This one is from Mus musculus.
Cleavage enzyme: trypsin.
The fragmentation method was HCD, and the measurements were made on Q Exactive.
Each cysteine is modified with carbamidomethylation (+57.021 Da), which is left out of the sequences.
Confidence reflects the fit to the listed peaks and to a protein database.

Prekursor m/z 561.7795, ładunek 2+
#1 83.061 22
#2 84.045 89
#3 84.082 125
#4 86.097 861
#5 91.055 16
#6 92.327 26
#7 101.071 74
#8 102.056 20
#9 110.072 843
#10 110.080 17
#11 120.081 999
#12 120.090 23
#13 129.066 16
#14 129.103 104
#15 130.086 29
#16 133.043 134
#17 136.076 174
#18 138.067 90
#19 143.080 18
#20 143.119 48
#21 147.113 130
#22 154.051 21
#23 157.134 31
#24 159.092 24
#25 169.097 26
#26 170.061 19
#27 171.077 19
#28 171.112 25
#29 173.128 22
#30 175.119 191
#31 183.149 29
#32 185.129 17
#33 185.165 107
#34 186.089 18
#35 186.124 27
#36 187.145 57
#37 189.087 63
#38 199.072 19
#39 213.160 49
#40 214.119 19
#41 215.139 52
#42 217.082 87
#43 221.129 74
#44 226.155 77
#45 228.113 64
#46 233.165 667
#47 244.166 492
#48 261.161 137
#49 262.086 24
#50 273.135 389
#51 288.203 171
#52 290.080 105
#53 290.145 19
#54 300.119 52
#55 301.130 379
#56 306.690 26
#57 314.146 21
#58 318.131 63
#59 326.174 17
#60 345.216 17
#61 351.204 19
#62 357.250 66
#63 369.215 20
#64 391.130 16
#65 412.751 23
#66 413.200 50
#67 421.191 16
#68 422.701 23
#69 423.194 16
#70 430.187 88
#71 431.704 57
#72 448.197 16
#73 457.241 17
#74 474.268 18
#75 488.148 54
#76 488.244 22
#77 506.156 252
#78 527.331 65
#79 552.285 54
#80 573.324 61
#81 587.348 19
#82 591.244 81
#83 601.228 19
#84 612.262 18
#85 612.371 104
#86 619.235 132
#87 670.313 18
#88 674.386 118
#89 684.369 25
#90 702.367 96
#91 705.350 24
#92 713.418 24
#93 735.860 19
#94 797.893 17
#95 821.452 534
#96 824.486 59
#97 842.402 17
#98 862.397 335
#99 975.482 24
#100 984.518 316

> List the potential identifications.
FLCETDIPK [99%]

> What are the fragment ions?
  84.045 E-H2O immonium
  84.082 K-NH3 immonium
  86.097 L/I immonium
  102.056 E immonium
  120.081 F immonium
  129.103 y(1)-H2O
  130.086 y(1)-NH3
  133.043 C(cam) immonium
  147.113 y(1)
  226.155 y(2)-H2O
  233.165 a(2)
  244.166 y(2)
  261.161 b(2)
  326.174 internal DIP
  357.250 y(3)
  391.130 internal CET
  421.191 b(3)
  422.701 y(7)-H2O^2+
  423.194 y(7)-NH3^2+
  431.704 y(7)^2+
  488.244 y(8)^2+
  506.156 internal CETD
  573.324 y(5)
  702.367 y(6)
  862.397 y(7)
  975.482 y(8)

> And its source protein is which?
Proliferation marker protein Ki-67 (Mki67, E9PVX6), residues 547 to 555.

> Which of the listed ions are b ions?
b2 and b3.

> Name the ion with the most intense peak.
m/z 120.081 = F immonium; the immonium ion of phenylalanine.